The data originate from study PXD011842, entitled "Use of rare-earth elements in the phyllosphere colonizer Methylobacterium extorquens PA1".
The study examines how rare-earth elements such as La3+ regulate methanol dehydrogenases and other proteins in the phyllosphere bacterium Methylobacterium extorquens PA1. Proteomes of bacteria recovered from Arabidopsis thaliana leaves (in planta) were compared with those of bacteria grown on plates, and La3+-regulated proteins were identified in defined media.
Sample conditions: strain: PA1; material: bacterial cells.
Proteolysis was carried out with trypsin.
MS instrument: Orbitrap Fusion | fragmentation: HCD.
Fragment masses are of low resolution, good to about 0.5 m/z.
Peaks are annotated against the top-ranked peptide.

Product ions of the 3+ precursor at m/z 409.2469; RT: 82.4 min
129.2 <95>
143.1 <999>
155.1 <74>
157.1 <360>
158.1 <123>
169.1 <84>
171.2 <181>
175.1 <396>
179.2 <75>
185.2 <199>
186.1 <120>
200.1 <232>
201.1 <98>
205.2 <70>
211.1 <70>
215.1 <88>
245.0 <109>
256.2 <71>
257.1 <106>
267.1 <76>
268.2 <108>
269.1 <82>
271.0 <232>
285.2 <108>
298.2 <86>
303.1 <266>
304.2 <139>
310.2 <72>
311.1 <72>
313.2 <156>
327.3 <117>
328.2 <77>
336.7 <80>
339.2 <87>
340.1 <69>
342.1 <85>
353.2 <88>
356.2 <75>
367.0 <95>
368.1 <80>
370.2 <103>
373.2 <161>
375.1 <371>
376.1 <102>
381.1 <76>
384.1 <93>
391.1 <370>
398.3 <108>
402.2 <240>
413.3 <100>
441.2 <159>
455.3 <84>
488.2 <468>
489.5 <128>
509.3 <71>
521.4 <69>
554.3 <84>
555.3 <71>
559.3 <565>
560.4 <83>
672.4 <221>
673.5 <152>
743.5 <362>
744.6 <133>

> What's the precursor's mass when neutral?
The neutral mass is 1224.719 Da, from (m/z − 1.00728) × 3.

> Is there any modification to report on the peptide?
None.

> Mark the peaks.
y1 +R = 175.1, y2 +E = 304.2, y3 +A = 375.1, y4 +L = 488.2, y5 +A = 559.3, y6 +L = 672.4, y6++ = 336.7, y7 +A = 743.5, b2 +GI = 171.2, b5 +GAA = 370.2, b7 +IA = 554.3, y1-H2O = 157.1, a2 = 143.1, y3 isotope = 376.1, y5 isotope = 560.4, y7 isotope = 744.6

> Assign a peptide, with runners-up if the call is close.
GIGAAIALALAER
Confidence in the match: near certain, 99%